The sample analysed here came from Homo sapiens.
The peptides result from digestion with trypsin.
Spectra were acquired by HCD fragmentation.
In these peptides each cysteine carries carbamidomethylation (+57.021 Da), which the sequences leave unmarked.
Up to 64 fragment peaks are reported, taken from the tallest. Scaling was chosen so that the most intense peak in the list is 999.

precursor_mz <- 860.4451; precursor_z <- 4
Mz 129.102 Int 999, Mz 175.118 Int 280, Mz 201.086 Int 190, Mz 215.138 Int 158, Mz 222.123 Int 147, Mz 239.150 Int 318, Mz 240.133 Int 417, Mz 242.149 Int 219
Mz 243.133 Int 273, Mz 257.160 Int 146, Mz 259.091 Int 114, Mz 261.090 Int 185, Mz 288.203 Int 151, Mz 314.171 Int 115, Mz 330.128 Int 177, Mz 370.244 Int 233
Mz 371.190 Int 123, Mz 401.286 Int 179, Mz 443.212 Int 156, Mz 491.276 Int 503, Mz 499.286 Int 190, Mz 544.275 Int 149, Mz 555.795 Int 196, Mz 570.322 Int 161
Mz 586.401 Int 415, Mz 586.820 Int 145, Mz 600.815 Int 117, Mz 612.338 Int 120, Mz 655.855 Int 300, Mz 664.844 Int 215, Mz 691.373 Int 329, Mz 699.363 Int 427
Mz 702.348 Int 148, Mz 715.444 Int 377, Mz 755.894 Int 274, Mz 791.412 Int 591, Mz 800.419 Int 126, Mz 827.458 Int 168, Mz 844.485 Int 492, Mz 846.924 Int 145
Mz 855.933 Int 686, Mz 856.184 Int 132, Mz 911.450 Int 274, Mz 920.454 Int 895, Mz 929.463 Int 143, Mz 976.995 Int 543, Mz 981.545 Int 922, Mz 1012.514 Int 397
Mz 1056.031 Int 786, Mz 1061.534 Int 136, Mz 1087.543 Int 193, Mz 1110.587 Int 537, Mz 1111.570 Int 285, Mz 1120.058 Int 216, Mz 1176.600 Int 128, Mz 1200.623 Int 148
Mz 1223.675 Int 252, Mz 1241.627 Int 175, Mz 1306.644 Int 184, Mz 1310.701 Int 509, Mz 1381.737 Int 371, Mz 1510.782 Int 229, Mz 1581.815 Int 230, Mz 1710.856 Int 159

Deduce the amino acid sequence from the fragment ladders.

Neutral mass 3437.751 Da (precursor m/z 860.4451, 4+).

Take water plus a proton (19.018) as the start and read the y series from the C-terminus:
y1 175.118: +156.100 = R
y2 288.203: +113.085 = L/I
y3 401.286: +113.083 = L/I
y5 586.401: +185.115 = tentatively G + K, order unknown
y6 715.444: +129.043 = E
y7 844.485: +129.041 = E
y8 981.545: +137.060 = H
y9 1110.587: +129.042 = E
y10 1223.675: +113.088 = L/I
y11 1310.701: +87.026 = S
y12 1381.737: +71.036 = A
y13 1510.782: +129.045 = E
y14 1581.815: +71.033 = A
y15 1710.856: +129.041 = E
The last y ion falls 1727.90 short of MH+, which corresponds to an unresolved gap

For the b series, read from the N-terminus and start from a proton (1.007):
b2 257.160: +256.153 = tentatively K + Q, order unknown
b3 370.244: +113.084 = L/I
b4 499.286: +129.042 = E
b5 570.322: +71.036 = A
b6 699.363: +129.041 = E
b7 827.458: +128.095 = K
b9 1087.543: +260.085 = tentatively E + M, order unknown
b10 1200.623: +113.080 = L/I

The complement of y 1710.856 lies 528.29 from b 1200.623: an unresolved gap

So far the sequence reads <gap 256.153>LEAEK<gap 260.085>L<gap 528.29>EAEASLEHEE<gap 185.115>LLR, with masses in place of the unread parts. L is written for L/I.

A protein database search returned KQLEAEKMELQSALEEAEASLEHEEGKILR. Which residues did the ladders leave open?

256.153 = KQ (calculated 256.154)
260.085 = ME (calculated 260.083)
528.29 = QSALE (calculated 528.254)
185.115 = GK (calculated 185.116)
The whole peptide comes to 3437.735 Da, against 3437.751 measured.

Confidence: 0.99
Annotation:
| m/z | ion |
|---|---|
| 175.118 | y1 |
| 288.203 | y2 |
| 401.286 | y3 |
| 586.401 | y5 |
| 715.444 | y6 |
| 239.150 | y6(3+) |
| 844.485 | y7 |
| 981.545 | y8 |
| 491.276 | y8(2+) |
| 1110.587 | y9 |
| 555.795 | y9(2+) |
| 1223.675 | y10 |
| 612.338 | y10(2+) |
| 1310.701 | y11 |
| 655.855 | y11(2+) |
| 1381.737 | y12 |
| 691.373 | y12(2+) |
| 1510.782 | y13 |
| 755.894 | y13(2+) |
| 1581.815 | y14 |
| 791.412 | y14(2+) |
| 1710.856 | y15 |
| 855.933 | y15(2+) |
| 920.454 | y16(2+) |
| 976.995 | y17(2+) |
| 1012.514 | y18(2+) |
| 1056.031 | y19(2+) |
| 1120.058 | y20(2+) |
| 1176.600 | y21(2+) |
| 1306.644 | y23(2+) |
| 1061.534 | y28(3+) |
| 257.160 | b2 |
| 370.244 | b3 |
| 499.286 | b4 |
| 570.322 | b5 |
| 699.363 | b6 |
| 827.458 | b7 |
| 1087.543 | b9 |
| 544.275 | b9(2+) |
| 1200.623 | b10 |
| 600.815 | b10(2+) |
| 664.844 | b11(2+) |
| 800.419 | b14(2+) |
| 929.463 | b16(2+) |
| 846.924 | y15-18(2+) |
| 911.450 | y16-18(2+) |
| 240.133 | b2-17 |
| 856.184 | precursor-17(4+) |
| 201.086 | internal EA |
| 215.138 | internal LE-28 |
| 242.149 | internal QL |
| 243.133 | internal LE |
| 259.091 | internal EE |
| 261.090 | internal ME |
| 314.171 | internal LEA |
| 330.128 | internal EAE |
| 371.190 | internal QLE |
| 443.212 | internal LEAE |